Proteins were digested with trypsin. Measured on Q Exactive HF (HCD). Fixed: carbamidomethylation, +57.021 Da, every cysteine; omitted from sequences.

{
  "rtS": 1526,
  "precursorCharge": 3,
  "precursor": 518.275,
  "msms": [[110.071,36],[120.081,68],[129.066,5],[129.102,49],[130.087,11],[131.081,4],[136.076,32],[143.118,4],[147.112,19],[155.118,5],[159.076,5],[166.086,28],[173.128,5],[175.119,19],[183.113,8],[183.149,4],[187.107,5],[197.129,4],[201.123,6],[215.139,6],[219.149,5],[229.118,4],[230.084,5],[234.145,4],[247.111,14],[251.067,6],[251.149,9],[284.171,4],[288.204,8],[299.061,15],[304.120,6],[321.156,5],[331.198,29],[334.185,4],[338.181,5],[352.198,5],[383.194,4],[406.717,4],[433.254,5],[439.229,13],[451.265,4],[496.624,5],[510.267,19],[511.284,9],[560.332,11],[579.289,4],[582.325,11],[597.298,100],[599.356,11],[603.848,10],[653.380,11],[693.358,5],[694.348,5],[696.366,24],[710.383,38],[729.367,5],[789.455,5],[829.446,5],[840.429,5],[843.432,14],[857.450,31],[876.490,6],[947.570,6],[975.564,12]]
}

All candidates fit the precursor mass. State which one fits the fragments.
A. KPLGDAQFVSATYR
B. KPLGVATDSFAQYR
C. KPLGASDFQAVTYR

A, which is KPLGDAQFVSATYR.

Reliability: 99%
Peak labels: 175.119 y1, 338.181 y2, 439.229 y3, 510.267 y4, 597.298 y5, 696.366 y6, 843.432 y7, 511.284 b5, 582.325 b6, 710.383 b7, 857.450 b8, 321.156 y2-NH3, 693.358 b7-NH3, 840.429 b8-NH3, 131.081 SA-CO internal, 159.076 SA internal, 187.107 VS internal, 383.194 PLGD internal, 120.081 immonium F, 136.076 immonium Y